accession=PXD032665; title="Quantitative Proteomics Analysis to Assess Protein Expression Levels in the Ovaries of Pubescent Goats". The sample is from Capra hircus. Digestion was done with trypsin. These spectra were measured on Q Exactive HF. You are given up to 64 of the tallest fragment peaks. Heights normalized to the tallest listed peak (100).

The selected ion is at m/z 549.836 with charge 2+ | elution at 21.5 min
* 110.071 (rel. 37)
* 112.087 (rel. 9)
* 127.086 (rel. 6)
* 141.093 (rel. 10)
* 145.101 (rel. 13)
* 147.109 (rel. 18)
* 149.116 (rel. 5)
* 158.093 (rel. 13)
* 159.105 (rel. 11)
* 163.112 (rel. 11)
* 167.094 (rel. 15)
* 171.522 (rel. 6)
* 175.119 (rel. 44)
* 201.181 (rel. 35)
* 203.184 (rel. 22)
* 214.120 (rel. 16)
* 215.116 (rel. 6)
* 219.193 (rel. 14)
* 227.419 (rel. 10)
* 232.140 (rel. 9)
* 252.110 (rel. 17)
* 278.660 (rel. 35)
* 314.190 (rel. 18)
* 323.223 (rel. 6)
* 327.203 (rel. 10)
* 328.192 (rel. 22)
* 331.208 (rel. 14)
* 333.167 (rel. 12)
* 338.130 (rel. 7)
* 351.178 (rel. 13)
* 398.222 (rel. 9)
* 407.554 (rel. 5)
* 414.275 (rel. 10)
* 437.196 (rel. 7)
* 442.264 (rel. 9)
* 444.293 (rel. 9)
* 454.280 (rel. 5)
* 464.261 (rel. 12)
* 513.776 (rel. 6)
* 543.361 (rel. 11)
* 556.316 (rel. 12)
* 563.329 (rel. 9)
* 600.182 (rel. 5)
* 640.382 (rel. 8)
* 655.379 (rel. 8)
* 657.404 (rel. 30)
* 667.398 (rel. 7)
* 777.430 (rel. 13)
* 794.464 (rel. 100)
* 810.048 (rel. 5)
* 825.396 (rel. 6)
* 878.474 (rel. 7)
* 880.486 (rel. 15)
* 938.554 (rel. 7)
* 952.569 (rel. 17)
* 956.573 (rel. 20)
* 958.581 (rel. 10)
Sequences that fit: {"[iTRAQ8plex]-HNVIVGR": "very strong"}
Formula: C41[13C]7H83N16[15N]O12
Backbone bonds with an ion: 6 of 6
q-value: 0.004
Protein's organism: Capra hircus
Peak labels:
175.119	y1+
110.071	immonium H
657.404	y6+
331.208	y3+
158.093	y1-NH3+
556.316	b2+
543.361	y5+
414.275	a1+
327.203	internal-NVI
232.140	y2+
444.293	y4+
112.087	immonium R-NH3
655.379	b3+
640.382	y6-NH3+
215.116	y2-NH3+